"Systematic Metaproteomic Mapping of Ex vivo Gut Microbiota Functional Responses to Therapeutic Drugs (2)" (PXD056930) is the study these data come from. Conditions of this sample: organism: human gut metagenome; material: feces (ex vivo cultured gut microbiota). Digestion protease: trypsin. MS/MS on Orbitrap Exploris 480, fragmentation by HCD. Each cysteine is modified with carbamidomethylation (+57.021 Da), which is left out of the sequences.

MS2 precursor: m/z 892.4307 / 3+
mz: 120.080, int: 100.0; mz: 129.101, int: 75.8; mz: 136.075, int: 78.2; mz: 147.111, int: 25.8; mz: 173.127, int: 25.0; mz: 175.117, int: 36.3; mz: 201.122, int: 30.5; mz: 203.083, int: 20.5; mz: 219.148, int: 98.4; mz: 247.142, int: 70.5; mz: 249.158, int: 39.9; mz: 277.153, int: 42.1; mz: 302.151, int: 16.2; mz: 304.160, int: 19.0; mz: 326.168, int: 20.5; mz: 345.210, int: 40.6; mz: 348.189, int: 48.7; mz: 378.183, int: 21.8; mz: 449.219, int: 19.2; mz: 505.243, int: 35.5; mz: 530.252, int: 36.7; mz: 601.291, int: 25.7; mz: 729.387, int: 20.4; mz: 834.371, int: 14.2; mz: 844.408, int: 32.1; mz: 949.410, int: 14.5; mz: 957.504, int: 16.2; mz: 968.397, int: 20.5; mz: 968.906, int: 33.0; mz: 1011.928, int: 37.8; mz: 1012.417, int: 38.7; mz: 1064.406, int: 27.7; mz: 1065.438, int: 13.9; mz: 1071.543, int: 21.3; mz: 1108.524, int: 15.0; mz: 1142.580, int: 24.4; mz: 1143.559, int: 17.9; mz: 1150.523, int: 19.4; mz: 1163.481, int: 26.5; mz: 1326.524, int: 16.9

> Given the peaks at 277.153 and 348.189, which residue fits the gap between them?
A gap of 71.036 fits alanine (A), residue mass 71.037.

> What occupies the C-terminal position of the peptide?
Arginine, R.

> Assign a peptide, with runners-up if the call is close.
YLALKGDAEFM(ox)DYANIDKAPEER
Certainty: confident, 99%

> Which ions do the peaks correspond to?
imm(F) (120.080) | imm(Y) (136.075) | y(1) (175.117) | a(2) (249.158) | b(2) (277.153) | y(2) (304.160) | b(3) (348.189) | y(4) (530.252) | y(5) (601.291) | y(6) (729.387) | y(7) (844.408) | y(16)-NH3^2 (949.410) | y(8) (957.504) | y(9) (1071.543) | y(10) (1142.580)

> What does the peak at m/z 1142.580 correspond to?
m/z 1142.580 is identified as y(10), representing the last 10 residues (ANIDKAPEER), charge 1+.

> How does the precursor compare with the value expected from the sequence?
Referenced to the computed m/z of 892.4268, the error is +4.4 ppm.

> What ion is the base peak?
The peak at m/z 120.080 comes from imm(F), that is, the immonium ion of phenylalanine.